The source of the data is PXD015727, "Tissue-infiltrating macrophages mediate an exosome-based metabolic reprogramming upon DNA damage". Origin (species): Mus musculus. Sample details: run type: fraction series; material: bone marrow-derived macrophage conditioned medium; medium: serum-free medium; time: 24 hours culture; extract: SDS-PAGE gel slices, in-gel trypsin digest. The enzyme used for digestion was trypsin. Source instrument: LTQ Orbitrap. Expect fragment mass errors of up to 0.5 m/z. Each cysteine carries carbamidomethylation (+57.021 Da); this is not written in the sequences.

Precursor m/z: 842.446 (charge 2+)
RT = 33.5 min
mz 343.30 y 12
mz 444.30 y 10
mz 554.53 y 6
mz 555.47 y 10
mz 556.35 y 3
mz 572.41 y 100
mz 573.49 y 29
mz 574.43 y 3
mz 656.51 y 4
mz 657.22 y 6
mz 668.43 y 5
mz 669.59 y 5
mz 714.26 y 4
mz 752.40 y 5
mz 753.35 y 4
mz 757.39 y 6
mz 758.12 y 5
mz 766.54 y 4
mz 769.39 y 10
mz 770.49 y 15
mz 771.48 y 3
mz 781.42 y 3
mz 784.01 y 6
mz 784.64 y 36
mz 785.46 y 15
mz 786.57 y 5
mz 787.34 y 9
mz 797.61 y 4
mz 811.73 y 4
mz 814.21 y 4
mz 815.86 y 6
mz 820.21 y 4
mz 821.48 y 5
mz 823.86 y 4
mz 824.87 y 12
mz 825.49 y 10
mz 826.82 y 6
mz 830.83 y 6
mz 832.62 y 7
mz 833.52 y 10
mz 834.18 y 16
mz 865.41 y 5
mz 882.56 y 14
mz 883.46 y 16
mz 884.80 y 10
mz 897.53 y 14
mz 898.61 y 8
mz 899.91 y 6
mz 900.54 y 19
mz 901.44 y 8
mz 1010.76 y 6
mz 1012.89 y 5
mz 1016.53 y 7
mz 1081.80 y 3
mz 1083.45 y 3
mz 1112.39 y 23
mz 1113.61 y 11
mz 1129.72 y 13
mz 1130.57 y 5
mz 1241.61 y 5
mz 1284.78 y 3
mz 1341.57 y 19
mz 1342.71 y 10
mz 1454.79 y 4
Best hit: GLSNACALLPDPARTK
Est. probability: 0.99
Modifications: only the fixed ones | Molecular formula: C71H122N22O23S | Monoisotopic mass: 1682.8774 Da | Cleavages seen: 8 of 15 | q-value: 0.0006 | Species: Mus musculus | Neutral mass: 1682.877 Da | Residues the ladder does not order: S3-A5, P10-D11, P12-K16
Fragment ions:
ion	m/z
y(5)	572.41
y(7)	784.64
y(5) isotope	573.49
b(11)	1112.39
b(9)	900.54
b(9)-NH3	883.46
b(8)-NH3	770.49
y(7) isotope	785.46
b(9)-H2O	882.56
y(8)	897.53
y(5)-NH3	555.47
p-H2O++	833.52
b(8)-H2O or b(15)++	769.39
b(8)	787.34
b(9) isotope	901.44
y(8) isotope	898.61
y(14)++	757.39
y(9)	1010.76
y(11)	1241.61
y(7)-H2O	766.54
y(15)++	814.21
b(7)-H2O	656.51
y(10)	1081.80
y(5)-NH3 isotope	556.35
b(8)-NH3 isotope	771.48